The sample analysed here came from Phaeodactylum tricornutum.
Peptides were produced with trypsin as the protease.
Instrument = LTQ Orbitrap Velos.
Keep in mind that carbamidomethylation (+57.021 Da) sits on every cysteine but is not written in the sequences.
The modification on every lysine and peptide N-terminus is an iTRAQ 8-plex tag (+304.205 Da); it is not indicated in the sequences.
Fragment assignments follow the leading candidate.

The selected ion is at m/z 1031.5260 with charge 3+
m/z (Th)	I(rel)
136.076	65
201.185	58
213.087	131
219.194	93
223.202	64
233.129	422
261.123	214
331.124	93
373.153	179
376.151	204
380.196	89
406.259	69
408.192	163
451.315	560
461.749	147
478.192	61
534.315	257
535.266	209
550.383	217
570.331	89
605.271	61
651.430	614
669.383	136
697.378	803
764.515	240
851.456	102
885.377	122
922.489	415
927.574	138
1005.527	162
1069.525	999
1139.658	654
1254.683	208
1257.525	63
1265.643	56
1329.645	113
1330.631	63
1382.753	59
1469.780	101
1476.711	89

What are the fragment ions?
y1+ +K = 451.315; y2+ +V = 550.383; y3+ +T = 651.430; y4+ +I = 764.515; y5+ +Y = 927.574; y7+ +PD = 1139.658; y7++ = 570.331; y8+ +D = 1254.683; y9+ +Q = 1382.753; y10+ +S = 1469.780; b1+ +T = 406.259; b2+ +Q = 534.315; b3+ +Y = 697.378; b5+ +PG = 851.456; b6+ +A = 922.489; b7+ +M[Oxidation] = 1069.525; b9+ +PY = 1329.645; b10+ +F = 1476.711; b7-CH4SO+ = 1005.527; b9-CH4SO+ = 1265.643; a3+ = 669.383; int. DP = 213.087; int. YP-CO = 233.129; int. YP = 261.123; int. SQD = 331.124; int. PGAM[Oxidation] = 373.153; int. PDY = 376.151; int. PYF = 408.192; int. FSQD = 478.192; Imm-Y = 136.076

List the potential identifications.
- TQYPGAM[Oxidation]PYFFSQDPDYITVK: 0.99

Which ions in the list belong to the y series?
y1, y2, y3, y4, y5, y7, y8, y9 and y10.